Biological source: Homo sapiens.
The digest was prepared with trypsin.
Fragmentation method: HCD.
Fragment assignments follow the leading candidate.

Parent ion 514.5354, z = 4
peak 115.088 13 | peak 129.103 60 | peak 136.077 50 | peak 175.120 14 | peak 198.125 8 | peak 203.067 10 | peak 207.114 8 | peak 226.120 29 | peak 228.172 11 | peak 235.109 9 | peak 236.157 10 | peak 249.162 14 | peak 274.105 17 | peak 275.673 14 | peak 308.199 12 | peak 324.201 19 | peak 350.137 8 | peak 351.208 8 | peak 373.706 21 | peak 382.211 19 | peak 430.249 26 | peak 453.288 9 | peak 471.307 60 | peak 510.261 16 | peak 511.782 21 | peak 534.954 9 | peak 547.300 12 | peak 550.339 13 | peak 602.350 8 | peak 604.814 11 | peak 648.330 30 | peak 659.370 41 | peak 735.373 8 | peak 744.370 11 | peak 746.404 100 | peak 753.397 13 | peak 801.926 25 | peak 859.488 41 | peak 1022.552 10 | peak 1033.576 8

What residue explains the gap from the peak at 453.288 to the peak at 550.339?
The gap amounts to 97.051; the matching residue is proline (P) at residue mass 97.053.

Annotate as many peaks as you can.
{"y7+": 746.40, "y4+": 471.31, "imm. Y": 136.08, "y6+": 659.37, "y8+": 859.49, "y12++": 648.33, "int(PQ)": 226.12, "y8++": 430.25, "y15++": 801.93, "y9++": 511.78, "y7++": 373.71, "b6++": 324.20, "int(SDA)": 274.11, "int(PPLSD)": 510.26, "y1+": 175.12, "b5++": 275.67, "b5+": 550.34, "y14++": 753.40, "y10++": 547.30, "b3-NH3+": 308.20, "y11++": 604.81, "b2+": 228.17, "y9+": 1022.55, "int(SD)": 203.07, "y4++": 236.16, "y15+++": 534.95, "b4+": 453.29, "int(AY)": 235.11, "y5+": 602.35, "int(PQ-CO)": 198.13, "int(AY-CO)": 207.11, "int(DAY)": 350.14, "b10+": 1033.58}

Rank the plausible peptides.
VKPQPPLSDAYLSGMPAKR
Match confidence: firm

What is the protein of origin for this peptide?
Large proline-rich protein BAG6 (BAG6, P46379), residues 1032 to 1050.